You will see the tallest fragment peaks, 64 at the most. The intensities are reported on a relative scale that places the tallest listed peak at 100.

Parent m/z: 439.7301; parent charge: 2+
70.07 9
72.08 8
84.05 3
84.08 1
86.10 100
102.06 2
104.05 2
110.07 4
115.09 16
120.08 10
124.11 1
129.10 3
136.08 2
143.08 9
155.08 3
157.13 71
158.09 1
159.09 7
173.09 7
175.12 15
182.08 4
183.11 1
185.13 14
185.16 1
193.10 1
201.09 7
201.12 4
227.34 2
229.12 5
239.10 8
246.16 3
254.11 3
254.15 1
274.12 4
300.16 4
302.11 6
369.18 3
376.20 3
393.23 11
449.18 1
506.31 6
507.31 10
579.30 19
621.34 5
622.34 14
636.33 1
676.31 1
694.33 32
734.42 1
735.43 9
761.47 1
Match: ALDWFAR
Posterior probability: 99%
PTMs: none; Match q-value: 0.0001; Protein's organism: Paracoccus denitrificans; Observed mass: 877.446 Da; Order taken from the database: A1-L2
Annotation:
70.07 9 unknown
72.08 8 unknown
84.05 3 unknown
84.08 1 unknown
86.10 100 imm L/I
102.06 2 unknown
104.05 2 unknown
110.07 4 unknown
115.09 16 unknown
120.08 10 imm F
124.11 1 unknown
129.10 3 unknown
136.08 2 unknown
143.08 9 unknown
155.08 3 unknown
157.13 71 a2
158.09 1 y1-17
159.09 7 imm W
173.09 7 unknown
175.12 15 y1
182.08 4 unknown
183.11 1 unknown
185.13 14 b2
185.16 1 unknown
193.10 1 unknown
201.09 7 unknown
201.12 4 unknown
227.34 2 unknown
229.12 5 unknown
239.10 8 unknown
246.16 3 y2
254.11 3 unknown
254.15 1 unknown
274.12 4 int. DW-28
300.16 4 b3
302.11 6 int. DW
369.18 3 unknown
376.20 3 y3-17
393.23 11 y3
449.18 1 int. DWF
506.31 6 unknown
507.31 10 unknown
579.30 19 y4
621.34 5 unknown
622.34 14 unknown
636.33 1 unknown
676.31 1 unknown
694.33 32 y5
734.42 1 unknown
735.43 9 unknown
761.47 1 unknown

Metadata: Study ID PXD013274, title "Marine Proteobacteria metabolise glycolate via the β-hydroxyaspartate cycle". Origin (species): Paracoccus denitrificans PD1222. Sample conditions: strain: PD1222; material: cells; time: mid-exponential phase; extract: SDS lysate, tryptic peptides (SP3). Proteins were subjected to digestion with trypsin. Which instrument? Q Exactive.